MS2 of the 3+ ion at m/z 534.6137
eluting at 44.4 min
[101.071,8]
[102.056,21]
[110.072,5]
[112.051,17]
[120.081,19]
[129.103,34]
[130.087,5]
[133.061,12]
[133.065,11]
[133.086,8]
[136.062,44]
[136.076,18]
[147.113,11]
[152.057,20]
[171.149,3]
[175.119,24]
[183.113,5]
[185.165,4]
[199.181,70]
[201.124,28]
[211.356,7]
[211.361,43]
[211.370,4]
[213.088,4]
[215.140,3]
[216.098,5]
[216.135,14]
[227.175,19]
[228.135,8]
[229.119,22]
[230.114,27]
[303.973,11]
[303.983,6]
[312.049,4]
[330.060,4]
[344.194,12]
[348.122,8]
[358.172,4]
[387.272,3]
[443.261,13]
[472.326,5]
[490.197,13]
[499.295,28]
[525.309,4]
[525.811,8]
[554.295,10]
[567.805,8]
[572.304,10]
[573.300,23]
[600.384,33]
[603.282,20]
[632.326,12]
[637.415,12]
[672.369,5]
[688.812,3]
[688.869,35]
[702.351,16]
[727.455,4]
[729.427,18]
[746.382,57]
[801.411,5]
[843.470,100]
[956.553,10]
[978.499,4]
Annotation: 230.11 (y2) | 573.30 (y5) | 102.06 (Imm-E) | 603.28 (b6) | 702.35 (b7) | 490.20 (b5) | 133.06 (y1) | 101.07 (Imm-Q) | 801.41 (b8) | 672.37 (y6) | 358.17 (y3) | 213.09 (y2-NH3)
Best match: AAM[Oxidation]EALVVEVSKQPN
Probability: 0.90
Elemental formula: C68H116N18O24S
Monoisotopic mass: 1600.8131 Da
Matched intensity: 15%
Measured neutral mass: 1600.819 Da
Residues the ladder does not order: A1-A5, S11-K12

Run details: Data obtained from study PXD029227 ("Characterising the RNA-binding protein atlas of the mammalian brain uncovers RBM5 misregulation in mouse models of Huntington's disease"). The material is from Mus musculus. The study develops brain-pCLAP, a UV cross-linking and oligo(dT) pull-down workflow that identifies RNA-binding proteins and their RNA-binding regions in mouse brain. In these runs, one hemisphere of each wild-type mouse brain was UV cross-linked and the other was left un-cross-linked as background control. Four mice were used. Conditions of this sample: material: brain hemisphere dissociated cells; genotype: wild type (R6/2 littermate); treatment: UV cross-linked (254 nm); extract: oligo(dT) pull-down of RNA-bound peptides; method: Q Exactive HF, C18 nanoLC, DDA. The protease used was trypsin. Precursors were fragmented using HCD.